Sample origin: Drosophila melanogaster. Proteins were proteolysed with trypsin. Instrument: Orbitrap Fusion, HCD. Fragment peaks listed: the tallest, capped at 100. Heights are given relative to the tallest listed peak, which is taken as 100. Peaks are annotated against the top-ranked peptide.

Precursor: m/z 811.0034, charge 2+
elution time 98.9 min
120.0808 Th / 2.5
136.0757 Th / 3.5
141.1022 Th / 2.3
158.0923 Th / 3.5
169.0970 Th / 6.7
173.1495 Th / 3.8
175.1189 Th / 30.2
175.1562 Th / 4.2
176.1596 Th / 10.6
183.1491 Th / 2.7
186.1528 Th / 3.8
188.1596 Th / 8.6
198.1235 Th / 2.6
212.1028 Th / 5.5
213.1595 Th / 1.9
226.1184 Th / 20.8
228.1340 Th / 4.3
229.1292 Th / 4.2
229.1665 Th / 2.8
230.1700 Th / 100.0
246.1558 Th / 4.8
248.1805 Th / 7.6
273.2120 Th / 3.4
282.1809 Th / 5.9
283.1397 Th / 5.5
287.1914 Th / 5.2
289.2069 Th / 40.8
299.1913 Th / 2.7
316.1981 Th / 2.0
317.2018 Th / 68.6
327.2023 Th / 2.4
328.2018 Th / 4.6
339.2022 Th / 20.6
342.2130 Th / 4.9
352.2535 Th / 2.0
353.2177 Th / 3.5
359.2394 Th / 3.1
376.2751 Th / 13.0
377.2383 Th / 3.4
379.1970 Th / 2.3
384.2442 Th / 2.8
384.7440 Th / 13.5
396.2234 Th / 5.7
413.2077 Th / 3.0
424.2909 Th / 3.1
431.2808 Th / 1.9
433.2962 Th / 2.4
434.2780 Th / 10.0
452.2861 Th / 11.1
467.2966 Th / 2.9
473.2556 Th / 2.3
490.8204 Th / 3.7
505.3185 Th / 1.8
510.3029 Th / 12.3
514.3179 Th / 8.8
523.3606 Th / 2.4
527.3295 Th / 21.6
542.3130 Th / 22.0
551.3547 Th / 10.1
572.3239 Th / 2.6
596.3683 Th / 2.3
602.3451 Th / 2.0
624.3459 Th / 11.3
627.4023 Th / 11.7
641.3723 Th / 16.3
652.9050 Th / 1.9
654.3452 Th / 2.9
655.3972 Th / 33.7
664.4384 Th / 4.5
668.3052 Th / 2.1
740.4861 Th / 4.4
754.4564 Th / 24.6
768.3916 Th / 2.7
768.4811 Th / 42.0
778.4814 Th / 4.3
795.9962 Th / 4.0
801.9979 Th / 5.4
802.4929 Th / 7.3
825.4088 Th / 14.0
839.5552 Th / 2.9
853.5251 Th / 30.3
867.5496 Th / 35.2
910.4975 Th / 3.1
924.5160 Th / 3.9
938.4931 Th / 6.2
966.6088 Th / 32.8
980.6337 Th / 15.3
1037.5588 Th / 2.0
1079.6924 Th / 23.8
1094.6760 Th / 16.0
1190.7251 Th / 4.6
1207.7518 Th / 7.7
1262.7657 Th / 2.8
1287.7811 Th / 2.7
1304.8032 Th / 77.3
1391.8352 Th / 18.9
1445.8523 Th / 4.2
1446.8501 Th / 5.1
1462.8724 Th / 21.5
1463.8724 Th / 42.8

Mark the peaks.
175.1189: y1+
246.1558: y2+
359.2394: y3+
527.3295: y5+
641.3723: y6+
754.4564: y7+
853.5251: y8+
966.6088: y9+
1079.6924: y10+
1207.7518: y11+
1304.8032: y12+
652.9050: y12++
317.2018: b1+
542.3130: b3+
655.3972: b4+
768.4811: b5+
867.5496: b6+
980.6337: b7+
1094.6760: b8+
1262.7657: b10+
158.0923: y1-NH3+
229.1292: y2-NH3+
342.2130: y3-NH3+
510.3029: y5-NH3+
624.3459: y6-NH3+
1190.7251: y11-NH3+
1287.7811: y12-NH3+
289.2069: a1+
514.3179: a3+
627.4023: a4+
740.4861: a5+
839.5552: a6+
801.9979: parent-H2O++
802.4929: parent-NH3++
141.1022: internal PA-CO
169.0970: internal PA
198.1235: internal PQ-CO
212.1028: internal NP
213.1595: internal LV
226.1184: internal PQ
228.1340: internal IN
282.1809: internal PAL
283.1397: internal NPA
327.2023: internal VIN
339.2022: internal PQL
353.2177: internal PALA
396.2234: internal INPA
452.2861: internal PQLL
551.3547: internal PQLLV
664.4384: internal PQLLVI
230.1700: cleaved tag

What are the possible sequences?
- (tmt)-SPQLLVINPALAR (99%)